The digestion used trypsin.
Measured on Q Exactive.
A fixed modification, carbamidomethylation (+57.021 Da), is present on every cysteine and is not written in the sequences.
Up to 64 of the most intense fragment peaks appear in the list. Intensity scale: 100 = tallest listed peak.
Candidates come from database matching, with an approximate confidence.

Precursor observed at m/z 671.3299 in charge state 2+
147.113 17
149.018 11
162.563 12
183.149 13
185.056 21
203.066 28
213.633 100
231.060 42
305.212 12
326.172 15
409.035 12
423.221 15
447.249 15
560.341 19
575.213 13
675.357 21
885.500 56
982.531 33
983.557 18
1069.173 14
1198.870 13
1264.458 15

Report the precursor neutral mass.
1340.645 Da, calculated as (m/z − 1.00728) × 2.

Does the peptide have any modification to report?
No, none.

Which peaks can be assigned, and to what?
mz,ion
147.113,y1
447.249,y4
560.341,y5
675.357,y6
885.500,y8
231.060,b2
203.066,a2
326.172,internal PLD
423.221,internal PPLD

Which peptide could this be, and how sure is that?
#1 DDEPPLDLSNVK (confident)

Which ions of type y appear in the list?
y1, y4, y5, y6 and y8.

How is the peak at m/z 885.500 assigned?
m/z: 885.500 | Ion: y8 | Description: the last 8 residues (PLDLSNVK), charge 1+

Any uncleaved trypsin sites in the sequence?
No.